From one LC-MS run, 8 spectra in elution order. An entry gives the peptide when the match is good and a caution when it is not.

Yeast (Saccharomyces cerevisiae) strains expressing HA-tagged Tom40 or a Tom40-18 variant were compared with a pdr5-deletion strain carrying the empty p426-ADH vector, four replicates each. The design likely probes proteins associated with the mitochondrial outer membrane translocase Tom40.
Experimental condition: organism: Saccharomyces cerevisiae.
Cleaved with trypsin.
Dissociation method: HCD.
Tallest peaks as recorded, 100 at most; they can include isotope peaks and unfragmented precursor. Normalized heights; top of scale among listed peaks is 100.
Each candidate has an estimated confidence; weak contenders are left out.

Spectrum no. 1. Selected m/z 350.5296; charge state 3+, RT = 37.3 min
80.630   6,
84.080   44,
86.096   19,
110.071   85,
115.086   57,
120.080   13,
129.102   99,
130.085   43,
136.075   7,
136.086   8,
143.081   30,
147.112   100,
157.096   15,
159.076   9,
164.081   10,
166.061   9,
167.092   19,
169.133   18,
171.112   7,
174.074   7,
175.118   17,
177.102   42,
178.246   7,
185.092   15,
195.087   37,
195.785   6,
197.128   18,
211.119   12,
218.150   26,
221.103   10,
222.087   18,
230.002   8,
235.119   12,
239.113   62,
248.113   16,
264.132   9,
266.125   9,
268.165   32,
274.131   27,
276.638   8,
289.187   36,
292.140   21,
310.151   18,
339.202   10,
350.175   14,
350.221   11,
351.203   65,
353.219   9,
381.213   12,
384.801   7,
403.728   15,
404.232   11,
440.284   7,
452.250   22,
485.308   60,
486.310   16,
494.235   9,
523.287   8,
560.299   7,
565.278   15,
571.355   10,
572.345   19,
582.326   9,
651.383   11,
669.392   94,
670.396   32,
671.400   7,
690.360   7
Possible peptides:
1. AATHPSPVAAK: 99%
Formula: C46H76N14O14
Mass error: +0.4 ppm
Measured neutral mass: 1048.567 Da
Peaks accounted for:
  147.112 y1
  218.150 y2
  289.187 y3
  485.308 y5
  572.345 y6
  669.392 y7
  403.728 y8²⁺
  143.081 b2
  565.278 b6
  129.102 y1-H2O
  130.085 y1-NH3
  651.383 y7-H2O
  274.131 b6-H2O²⁺
  115.086 a2
  157.096 internal PS-CO
  169.133 internal PV-CO
  171.112 internal VA
  185.092 internal PS
  197.128 internal PV
  211.119 internal TH-CO
  221.103 internal TH-H2O
  235.119 internal HP
  239.113 internal TH
  268.165 internal PVA
  292.140 internal ATH-H2O
  310.151 internal ATH
  339.202 internal PVAA
  381.213 internal PSPV
  452.250 internal PSPVA
  523.287 internal PSPVAA
  84.080 imm. K-NH3
  110.071 imm. H
  404.232 y8²⁺ isotope
  486.310 y5 isotope
  670.396 y7 isotope
  671.400 y7 2nd isotope

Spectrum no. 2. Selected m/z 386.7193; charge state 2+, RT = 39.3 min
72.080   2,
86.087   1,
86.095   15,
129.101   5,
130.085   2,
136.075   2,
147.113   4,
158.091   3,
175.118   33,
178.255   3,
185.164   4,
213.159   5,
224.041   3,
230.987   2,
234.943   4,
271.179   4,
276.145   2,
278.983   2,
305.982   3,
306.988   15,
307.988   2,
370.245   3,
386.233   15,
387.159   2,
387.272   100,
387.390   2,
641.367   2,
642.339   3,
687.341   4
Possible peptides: unidentified
Measured neutral mass: 771.424 Da

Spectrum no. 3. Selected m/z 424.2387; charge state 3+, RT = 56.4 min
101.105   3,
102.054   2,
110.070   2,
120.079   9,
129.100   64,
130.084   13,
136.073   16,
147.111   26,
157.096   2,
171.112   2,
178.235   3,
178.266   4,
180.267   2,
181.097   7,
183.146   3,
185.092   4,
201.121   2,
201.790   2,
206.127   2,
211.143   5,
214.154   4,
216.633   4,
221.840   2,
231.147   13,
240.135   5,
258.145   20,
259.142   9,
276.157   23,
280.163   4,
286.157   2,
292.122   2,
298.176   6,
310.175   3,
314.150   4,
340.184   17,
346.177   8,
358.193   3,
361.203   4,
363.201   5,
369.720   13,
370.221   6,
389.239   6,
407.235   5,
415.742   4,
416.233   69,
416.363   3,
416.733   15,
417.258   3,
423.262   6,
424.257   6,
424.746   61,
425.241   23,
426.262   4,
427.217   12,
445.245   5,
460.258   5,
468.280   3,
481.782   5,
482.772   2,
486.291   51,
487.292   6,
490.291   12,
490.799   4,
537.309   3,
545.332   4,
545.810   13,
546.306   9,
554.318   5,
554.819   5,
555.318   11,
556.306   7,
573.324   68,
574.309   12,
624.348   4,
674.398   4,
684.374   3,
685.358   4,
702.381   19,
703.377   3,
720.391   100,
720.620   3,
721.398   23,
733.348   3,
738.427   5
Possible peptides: no reliable match
Measured neutral mass: 1269.694 Da

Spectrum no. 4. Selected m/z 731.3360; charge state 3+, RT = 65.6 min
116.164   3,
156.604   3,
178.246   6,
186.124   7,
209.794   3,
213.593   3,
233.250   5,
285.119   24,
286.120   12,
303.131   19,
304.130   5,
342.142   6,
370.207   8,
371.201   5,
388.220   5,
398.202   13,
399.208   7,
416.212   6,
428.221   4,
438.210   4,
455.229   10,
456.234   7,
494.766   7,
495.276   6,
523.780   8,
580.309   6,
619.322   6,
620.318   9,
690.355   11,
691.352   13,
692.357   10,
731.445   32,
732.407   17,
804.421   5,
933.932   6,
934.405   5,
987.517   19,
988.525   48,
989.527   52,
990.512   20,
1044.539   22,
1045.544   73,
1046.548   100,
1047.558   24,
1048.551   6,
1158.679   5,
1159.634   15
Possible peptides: not identified
Measured neutral mass: 2190.986 Da

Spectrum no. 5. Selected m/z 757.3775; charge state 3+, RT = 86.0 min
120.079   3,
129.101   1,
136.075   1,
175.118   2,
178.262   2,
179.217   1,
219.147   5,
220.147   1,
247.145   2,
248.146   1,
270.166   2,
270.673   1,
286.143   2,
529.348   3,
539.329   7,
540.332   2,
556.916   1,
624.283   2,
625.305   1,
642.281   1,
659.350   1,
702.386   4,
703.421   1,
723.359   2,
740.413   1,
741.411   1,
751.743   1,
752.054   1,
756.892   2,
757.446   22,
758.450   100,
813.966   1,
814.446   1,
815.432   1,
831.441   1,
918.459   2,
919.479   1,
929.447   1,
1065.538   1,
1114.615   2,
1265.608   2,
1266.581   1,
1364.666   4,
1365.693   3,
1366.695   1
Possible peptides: no reliable match
Measured neutral mass: 2269.111 Da

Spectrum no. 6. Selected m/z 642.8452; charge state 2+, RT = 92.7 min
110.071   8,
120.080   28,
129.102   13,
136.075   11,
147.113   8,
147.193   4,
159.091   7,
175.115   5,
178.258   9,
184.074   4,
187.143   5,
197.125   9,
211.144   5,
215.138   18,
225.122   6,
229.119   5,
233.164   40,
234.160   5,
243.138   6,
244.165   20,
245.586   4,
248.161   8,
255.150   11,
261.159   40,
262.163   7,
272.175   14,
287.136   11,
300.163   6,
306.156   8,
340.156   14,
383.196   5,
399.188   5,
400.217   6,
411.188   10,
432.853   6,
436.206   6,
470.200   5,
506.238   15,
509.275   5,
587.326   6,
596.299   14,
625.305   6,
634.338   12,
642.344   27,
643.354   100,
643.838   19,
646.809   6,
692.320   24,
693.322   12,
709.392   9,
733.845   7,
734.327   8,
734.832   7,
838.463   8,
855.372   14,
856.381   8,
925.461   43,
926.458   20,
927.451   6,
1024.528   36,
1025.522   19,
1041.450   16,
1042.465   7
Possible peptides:
1. LFVSELSFQSK: 95%
Formula: C60H93N13O18
Mass error: -0.2 ppm
Measured neutral mass: 1283.676 Da
Peaks accounted for:
  147.113 y1
  509.275 y4
  596.299 y5
  709.392 y6
  925.461 y8
  1024.528 y9
  261.159 b2
  129.102 y1-H2O
  233.164 a2
  634.338 parent-NH3²⁺
  120.080 imm. F
  262.163 b2 isotope
  926.458 y8 isotope

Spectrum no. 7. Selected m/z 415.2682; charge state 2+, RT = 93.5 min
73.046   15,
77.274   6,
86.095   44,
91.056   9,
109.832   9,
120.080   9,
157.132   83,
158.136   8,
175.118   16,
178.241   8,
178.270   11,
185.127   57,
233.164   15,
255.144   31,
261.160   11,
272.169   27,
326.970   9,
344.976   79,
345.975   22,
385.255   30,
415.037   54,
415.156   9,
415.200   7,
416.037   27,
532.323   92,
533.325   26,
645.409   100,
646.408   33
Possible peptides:
1. ALLFIPR: 90%
Formula: C41H68N10O8
Mass error: -0.4 ppm
Measured neutral mass: 828.522 Da
Peaks accounted for:
  175.118 y1
  272.169 y2
  385.255 y3
  532.323 y4
  645.409 y5
  185.127 b2
  255.144 y2-NH3
  157.132 a2
  233.164 internal LF-CO
  261.160 internal LF
  86.095 imm. L/I
  120.080 imm. F
  158.136 a2 isotope
  533.325 y4 isotope
  646.408 y5 isotope

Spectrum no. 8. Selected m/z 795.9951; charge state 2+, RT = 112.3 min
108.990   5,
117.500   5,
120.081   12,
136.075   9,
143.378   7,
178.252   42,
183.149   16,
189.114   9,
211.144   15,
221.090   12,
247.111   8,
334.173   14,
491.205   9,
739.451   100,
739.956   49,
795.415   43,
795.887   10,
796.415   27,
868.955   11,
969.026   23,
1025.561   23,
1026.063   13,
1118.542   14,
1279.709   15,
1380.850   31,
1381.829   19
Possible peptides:
1. IPPLQLIEIISNLK: 60%
Measured neutral mass: 1589.976 Da
Peaks accounted for:
  1380.850 y12
  739.451 y13²⁺
  211.144 b2
  183.149 a2
  739.956 y13²⁺ isotope